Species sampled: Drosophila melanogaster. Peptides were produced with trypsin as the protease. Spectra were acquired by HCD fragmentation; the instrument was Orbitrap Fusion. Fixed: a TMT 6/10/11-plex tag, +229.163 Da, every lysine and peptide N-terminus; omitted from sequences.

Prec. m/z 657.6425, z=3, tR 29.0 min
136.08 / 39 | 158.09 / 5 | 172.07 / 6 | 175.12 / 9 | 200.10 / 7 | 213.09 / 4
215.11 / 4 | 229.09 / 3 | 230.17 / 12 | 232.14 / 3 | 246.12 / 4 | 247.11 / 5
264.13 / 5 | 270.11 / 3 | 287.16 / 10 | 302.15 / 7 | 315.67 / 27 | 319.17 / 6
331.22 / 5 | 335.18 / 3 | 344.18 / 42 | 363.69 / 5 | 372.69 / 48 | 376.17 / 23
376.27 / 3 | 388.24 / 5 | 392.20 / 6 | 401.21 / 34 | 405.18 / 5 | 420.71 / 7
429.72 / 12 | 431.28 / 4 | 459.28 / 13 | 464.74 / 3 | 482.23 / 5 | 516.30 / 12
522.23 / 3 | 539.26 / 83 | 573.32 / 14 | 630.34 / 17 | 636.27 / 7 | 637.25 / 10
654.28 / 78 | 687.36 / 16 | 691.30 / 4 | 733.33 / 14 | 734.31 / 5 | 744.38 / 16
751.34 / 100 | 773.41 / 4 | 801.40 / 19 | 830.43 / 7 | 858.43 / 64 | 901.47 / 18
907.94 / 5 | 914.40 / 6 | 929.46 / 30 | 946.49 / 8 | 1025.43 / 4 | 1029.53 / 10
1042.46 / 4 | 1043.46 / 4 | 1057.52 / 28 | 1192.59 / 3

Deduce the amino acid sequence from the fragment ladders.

The neutral mass calculated from the precursor m/z 657.6425 and charge 3+ is 1969.906 Da.

y series (read from the C-terminus; start 19.018, water plus a proton):
y1 175.12: +156.10 = R
y2 232.14: +57.02 = G
y3 319.17: +87.03 = S
y4 482.23: +163.06 = Y
y5 539.26: +57.03 = G
y6 654.28: +115.02 = D
y7 751.34: +97.06 = P
y8 914.40: +163.06 = Y
y9 1042.46: +128.06 = Q
From the final y ion to the full peptide (MH+): 928.45 = a stretch that the mass alone does not identify

For the b series, read from the N-terminus and start from a proton (1.007):
b1 331.22: +330.21 = T with the terminal +229.16
b2 388.24: +57.02 = G
b3 459.28: +71.04 = A
b4 516.30: +57.02 = G
b5 573.32: +57.02 = G
b6 630.34: +57.02 = G
b7 687.36: +57.02 = G
b8 744.38: +57.02 = G
b9 801.40: +57.02 = G
b10 858.43: +57.03 = G
b11 929.46: +71.03 = A
b12 1057.52: +128.06 = Q

The assignment is TGAGGGGGGGAQYPDGYSGR, and calculation gives its mass as 1969.908 Da.

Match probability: 0.99
Interpreted peaks:
136.08	imm Y
158.09	y_1-NH3
172.07	internal GGG
175.12	y_1
200.10	internal AQ
213.09	internal PD
215.11	y_2-NH3
229.09	internal GGGG
230.17	intact tag
232.14	y_2
270.11	internal PDG
302.15	y_3-NH3
319.17	y_3
331.22	b_1
376.17	y_7++
388.24	b_2
431.28	a_3
459.28	b_3
482.23	y_4
516.30	b_4
522.23	y_5-NH3
539.26	y_5
573.32	b_5
630.34	b_6
636.27	y_6-H2O
637.25	y_6-NH3
654.28	y_6
687.36	b_7
733.33	y_7-H2O
734.31	y_7-NH3
744.38	b_8
751.34	y_7
773.41	a_9
801.40	b_9
830.43	a_10
858.43	b_10
901.47	a_11
914.40	y_8
929.46	b_11
1025.43	y_9-NH3
1029.53	a_12
1042.46	y_9
1043.46	y_9 isotope
1057.52	b_12